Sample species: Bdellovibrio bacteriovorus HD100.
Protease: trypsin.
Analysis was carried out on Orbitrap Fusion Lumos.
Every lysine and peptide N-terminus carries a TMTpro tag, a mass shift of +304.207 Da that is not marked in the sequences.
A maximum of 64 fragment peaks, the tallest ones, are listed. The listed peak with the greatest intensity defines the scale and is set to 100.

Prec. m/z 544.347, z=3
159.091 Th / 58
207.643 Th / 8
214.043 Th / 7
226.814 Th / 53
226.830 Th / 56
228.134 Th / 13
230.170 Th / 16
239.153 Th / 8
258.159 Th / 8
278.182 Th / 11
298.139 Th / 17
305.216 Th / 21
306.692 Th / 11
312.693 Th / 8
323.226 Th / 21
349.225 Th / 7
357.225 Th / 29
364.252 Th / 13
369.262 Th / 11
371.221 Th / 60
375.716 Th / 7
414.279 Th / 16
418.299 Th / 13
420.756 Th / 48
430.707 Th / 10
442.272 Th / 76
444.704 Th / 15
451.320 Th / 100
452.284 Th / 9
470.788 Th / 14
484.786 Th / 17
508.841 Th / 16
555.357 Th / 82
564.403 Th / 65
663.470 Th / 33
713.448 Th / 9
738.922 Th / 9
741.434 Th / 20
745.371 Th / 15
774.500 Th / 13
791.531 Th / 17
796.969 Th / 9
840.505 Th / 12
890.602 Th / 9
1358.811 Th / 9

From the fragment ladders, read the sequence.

The neutral mass of the precursor (m/z 544.347, 3+) is 1630.019 Da.

The y-ion series, read from the C-terminus, with a start of 19.018 (water plus a proton):
y1 451.320: +432.302 = K(+304.21)
y2 564.403: +113.083 = L/I
y3 663.470: +99.067 = V
y4 791.531: +128.061 = Q
y5 890.602: +99.071 = V
Intact peptide (MH+) less the final y ion: 740.42 = residues left unassigned

Reading from the N-terminal end, the b series starts at a proton (1.007):
b1 442.272: +441.265 = H with the terminal +304.21
b2 555.357: +113.085 = L/I
b3 741.434: +186.077 = W
b4 840.505: +99.071 = V

The peptide that matches is HLWVQVIK, with a calculated mass of 1630.022 Da. Note that the steps do not separate L from I.

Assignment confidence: 99%
Peak annotations: 159.091 W immonium, 228.134 internal VQ, 278.182 b(2)++, 305.216 intact tag, 371.221 b(3)++, 414.279 a(1), 420.756 b(4)++, 442.272 b(1), 451.320 y(1), 484.786 b(5)++, 555.357 b(2), 564.403 y(2), 663.470 y(3), 741.434 b(3), 774.500 y(4)-NH3, 791.531 y(4), 840.505 b(4), 890.602 y(5)